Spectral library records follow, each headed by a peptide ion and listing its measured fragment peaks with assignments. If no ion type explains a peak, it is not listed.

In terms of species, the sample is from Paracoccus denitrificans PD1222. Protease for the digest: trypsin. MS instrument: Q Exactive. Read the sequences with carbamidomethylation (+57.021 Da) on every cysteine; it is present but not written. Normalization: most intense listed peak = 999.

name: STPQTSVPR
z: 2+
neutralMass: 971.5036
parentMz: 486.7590
mz: [70.066, 72.082, 84.045, 112.088, 161.092, 175.119, 189.087, 198.124, 226.119, 255.145, 272.172, 327.167, 335.187, 371.242, 383.714, 384.208, 392.720, 458.272, 477.751, 559.320, 670.351, 687.378, 784.431]
h: [999, 63, 49, 32, 283, 153, 174, 99, 494, 61, 162, 80, 56, 53, 222, 233, 849, 165, 28, 738, 68, 238, 384]
assignment: ["Imm-P", "Imm-V", "Imm-Q-17", "Imm-R-17", "a2", "y1", "b2", "int(PQ-28)", "int(PQ)", "y2-17", "y2", "int(TPQ)", "y6-18(2+)", "y3", "y7-18(2+)", "y7-17(2+)", "y7(2+)", "y4", "p-18(2+)", "y5", "y6-17", "y6", "y7"]
Conf.: 99%